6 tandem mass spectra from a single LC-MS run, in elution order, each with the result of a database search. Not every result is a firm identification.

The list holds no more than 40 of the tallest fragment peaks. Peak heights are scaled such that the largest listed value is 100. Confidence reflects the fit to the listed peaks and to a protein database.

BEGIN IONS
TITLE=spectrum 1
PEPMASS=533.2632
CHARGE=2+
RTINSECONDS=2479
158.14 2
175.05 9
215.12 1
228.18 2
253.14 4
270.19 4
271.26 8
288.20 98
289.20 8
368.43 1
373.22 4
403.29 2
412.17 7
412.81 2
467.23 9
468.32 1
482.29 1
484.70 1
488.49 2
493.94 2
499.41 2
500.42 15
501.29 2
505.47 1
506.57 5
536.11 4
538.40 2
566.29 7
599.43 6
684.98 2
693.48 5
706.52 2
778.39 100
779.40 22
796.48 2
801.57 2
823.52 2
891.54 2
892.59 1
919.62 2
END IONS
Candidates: no peptide assigned

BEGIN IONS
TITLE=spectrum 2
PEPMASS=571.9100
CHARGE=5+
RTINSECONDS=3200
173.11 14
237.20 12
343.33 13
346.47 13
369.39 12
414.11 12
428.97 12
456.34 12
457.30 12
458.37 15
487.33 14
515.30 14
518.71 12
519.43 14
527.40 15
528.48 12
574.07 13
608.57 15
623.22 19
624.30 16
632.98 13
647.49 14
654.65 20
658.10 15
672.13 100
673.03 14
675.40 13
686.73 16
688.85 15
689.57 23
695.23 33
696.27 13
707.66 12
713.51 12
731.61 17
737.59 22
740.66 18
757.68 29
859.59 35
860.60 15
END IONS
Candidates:
1) LKRPIEFSEYIHPVC(pam)LPDKETAAK - very low, 35%
2) none of these - moderate, 65%
What each peak is:
mz,ion
369.39,b(6) 2+
519.43,y(5)
574.07,y(10) 2+
608.57,b(5)
647.49,y(6)
672.13,y(12) 2+
737.59,b(6)
740.66,y(13) 2+
757.68,b(12) 2+
859.59,y(8)
860.60,y(8) isotope

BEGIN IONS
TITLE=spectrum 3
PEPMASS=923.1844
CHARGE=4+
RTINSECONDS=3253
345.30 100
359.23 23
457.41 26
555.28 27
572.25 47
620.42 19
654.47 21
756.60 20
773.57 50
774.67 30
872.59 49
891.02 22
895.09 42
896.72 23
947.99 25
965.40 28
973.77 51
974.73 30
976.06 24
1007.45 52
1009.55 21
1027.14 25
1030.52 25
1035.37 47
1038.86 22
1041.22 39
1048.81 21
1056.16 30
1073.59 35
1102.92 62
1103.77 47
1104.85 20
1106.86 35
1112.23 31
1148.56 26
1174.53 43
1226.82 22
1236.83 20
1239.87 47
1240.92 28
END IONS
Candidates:
1) DNENVVNEYSSHLEKHQLYIHETVNSNIPTK, carrying a calcium ion in place of two protons (+37.947 Da) at an undetermined site - low, 40%
2) none of these - low, 60%
What each peak is:
mz,ion
345.30,y(3)
359.23,b(3)
555.28,b(5)-NH3
572.25,b(5) or y(5)
620.42,y(11) 2+
654.47,b(6)-NH3
756.60,y(7)-NH3
773.57,y(7)
774.67,y(7) isotope
872.59,y(8)
947.99,y(16) 2+
973.77,y(9)
974.73,y(9) isotope
1007.45,y(25) 3+
1073.59,y(27) 3+
1102.92,y(10)
1103.77,y(10) isotope
1148.56,b(29) 3+ or y(29)-H2O 3+
1239.87,y(11)
1240.92,y(11) isotope

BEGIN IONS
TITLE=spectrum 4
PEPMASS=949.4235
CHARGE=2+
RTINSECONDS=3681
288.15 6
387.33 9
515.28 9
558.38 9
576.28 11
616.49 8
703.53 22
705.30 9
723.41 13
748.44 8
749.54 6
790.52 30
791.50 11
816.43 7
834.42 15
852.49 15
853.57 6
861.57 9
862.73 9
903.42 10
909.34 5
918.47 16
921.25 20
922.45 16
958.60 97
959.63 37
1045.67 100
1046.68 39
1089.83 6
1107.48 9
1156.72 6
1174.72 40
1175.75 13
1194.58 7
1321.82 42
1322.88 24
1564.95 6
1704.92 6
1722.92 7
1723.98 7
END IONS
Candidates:
1) N(deam)GC(cam)GGEFESPASSTQVLR at M+1 - high, 90%
Matched intensity: 86%
What each peak is:
mz,ion
288.15,y(2)
387.33,y(3)
515.28,y(4)
558.38,b(6)-H2O
576.28,b(6)
616.49,y(5)
703.53,y(6)
705.30,b(7)-H2O
723.41,b(7)
790.52,y(7)
791.50,y(7) isotope
834.42,b(8)-H2O
852.49,b(8)
853.57,b(8) isotope
861.57,y(8)
958.60,y(9)
959.63,y(9) isotope
1045.67,y(10)
1046.68,y(10) isotope
1107.48,b(11)
1156.72,y(11)-H2O
1174.72,y(11)
1175.75,y(11) isotope
1194.58,b(12)
1321.82,y(12)
1322.88,y(12) isotope
1564.95,y(15)
1704.92,b(17)-H2O
1722.92,b(17)
1723.98,b(17) isotope

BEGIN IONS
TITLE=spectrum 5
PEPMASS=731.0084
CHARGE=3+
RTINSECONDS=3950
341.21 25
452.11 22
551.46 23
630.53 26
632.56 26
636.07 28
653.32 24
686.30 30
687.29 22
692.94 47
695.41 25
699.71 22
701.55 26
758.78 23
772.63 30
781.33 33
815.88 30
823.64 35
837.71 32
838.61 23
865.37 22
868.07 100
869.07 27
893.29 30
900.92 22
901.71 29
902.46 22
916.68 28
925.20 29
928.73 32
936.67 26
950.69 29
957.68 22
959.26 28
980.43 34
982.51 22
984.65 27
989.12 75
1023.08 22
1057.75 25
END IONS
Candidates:
1) DVSC(cam)VNPPQVENAIIQNQK and a calcium ion in place of two protons (+37.947 Da), position not fixed by the fragments - low, 40%
2) none of these - low, 60%
What each peak is:
mz,ion
630.53,y(5)
632.56,b(11) 2+
772.63,b(7) or b(14)-H2O 2+
781.33,b(14) 2+
893.29,b(16)-H2O 2+
928.73,y(8)
959.26,b(17) 2+
989.12,y(17) 2+
1023.08,b(18) 2+

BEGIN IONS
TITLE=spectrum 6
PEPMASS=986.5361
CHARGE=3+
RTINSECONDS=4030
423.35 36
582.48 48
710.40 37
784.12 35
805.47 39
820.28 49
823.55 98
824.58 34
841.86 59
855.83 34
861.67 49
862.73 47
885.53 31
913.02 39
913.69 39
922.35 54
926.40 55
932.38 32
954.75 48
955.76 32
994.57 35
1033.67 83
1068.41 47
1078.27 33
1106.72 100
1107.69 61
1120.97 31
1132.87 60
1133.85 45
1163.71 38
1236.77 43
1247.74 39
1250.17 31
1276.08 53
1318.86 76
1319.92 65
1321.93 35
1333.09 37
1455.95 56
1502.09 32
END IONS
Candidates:
1) KGEEEHLGILGPQLHADVGDKVNIIFK at M+1 - high, 85%
2) none of these - very low, 15%
Matched intensity: 63%
What each peak is:
mz,ion
582.48,b(11) 2+
710.40,b(6)
805.47,b(7)-H2O
820.28,b(15) 2+
823.55,b(7)
824.58,b(7) isotope
855.83,b(16) 2+
861.67,y(7)
913.02,b(17) 2+
926.40,y(17) 2+
1033.67,y(9)
1106.72,b(10)
1107.69,b(10) isotope
1132.87,y(10)
1133.85,y(10) isotope
1163.71,b(11)
1247.74,y(11)
1276.08,b(24) 2+
1318.86,y(12)
1319.92,y(12) isotope
1321.93,y(24) 2+
1455.95,y(13)

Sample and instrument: Sampled organism(s): Ovis aries. The study examines how chronic oral bisphenol S exposure (0 or 50 µg/kg/day) affects the granulosa cell proteome of ewes on restricted or well-fed diets, in a 2x2 design with 4 pooled biological replicates per group. Recorded for this sample: strain: Ile-de-France; material: granulosa cells from preovulatory follicles; fraction: gel band 1. The protease used was trypsin. Note that the instrument was LTQ Orbitrap Velos. Fragment tolerance: 0.5 m/z.